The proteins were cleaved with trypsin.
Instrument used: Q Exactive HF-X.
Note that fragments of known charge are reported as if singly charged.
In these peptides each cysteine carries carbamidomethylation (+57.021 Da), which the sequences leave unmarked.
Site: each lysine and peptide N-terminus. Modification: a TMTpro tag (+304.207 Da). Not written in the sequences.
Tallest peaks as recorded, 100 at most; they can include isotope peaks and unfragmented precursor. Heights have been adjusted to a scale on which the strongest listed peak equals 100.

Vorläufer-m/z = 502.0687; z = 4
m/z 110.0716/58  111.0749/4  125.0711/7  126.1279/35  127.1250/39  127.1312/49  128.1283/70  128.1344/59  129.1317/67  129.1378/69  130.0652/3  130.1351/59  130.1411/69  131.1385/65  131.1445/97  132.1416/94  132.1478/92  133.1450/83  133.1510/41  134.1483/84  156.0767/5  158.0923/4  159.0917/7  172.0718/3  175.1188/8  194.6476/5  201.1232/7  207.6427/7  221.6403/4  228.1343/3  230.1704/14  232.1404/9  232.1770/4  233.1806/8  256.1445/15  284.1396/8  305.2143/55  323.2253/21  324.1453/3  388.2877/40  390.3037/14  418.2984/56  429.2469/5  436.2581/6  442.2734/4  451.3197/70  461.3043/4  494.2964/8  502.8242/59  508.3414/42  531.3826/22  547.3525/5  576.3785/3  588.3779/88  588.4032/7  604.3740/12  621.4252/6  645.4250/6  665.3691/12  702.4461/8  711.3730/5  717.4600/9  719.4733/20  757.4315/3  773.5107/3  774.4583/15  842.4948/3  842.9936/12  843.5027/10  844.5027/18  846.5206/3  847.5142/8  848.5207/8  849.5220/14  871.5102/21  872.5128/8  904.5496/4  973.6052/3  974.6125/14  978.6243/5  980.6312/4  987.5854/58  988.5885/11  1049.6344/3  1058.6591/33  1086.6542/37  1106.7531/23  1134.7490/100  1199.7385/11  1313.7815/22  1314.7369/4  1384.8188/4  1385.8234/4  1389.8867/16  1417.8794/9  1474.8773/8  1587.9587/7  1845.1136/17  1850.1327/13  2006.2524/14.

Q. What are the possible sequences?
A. IIGGGKPWHK 0.99

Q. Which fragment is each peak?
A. 1134.75 is b6+, 131.14 is reporter ion, 132.14 is reporter ion, 132.15 is reporter ion, 588.38 is y2+, 134.15 is reporter ion, 133.15 is reporter ion, 451.32 is y1+, 128.13 is reporter ion, 130.14 is reporter ion, 129.14 is reporter ion, 129.13 is reporter ion, 131.14 is reporter ion, 130.14 is reporter ion, 128.13 is reporter ion, 110.07 is imm H, 418.30 is b1+, 305.21 is cleaved tag, 127.13 is reporter ion, 133.15 is reporter ion, 127.13 is reporter ion, 126.13 is reporter ion, 1106.75 is a6+, 531.38 is b2+, 871.51 is y4+, 1389.89 is a8+, 774.46 is y3+, 390.30 is a1+, 604.37 is int GGGK, 1417.88 is b8+, 702.45 is b5+, 1474.88 is y8+, 872.51 is y4+ iso1, 159.09 is imm W, 588.40 is b3+, 1587.96 is y9+, 645.43 is b4+, 436.26 is y4++, 547.35 is int GGK, 111.07 is imm H iso1, 228.13 is int IGG, 757.43 is y3-NH3+, 172.07 is int GGG

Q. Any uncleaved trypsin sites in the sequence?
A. The peptide contains none.

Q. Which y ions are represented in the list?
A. y1, y2, y3, y4, y8 and y9.

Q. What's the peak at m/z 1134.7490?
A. The ion b6+ gives the peak at m/z 1134.7490; it corresponds to the first 6 residues (IIGGGK), charge 1+.

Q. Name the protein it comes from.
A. Cysteine and glycine-rich protein 3 (CSRP3, A0A9F2W7M5), residues 134 to 143.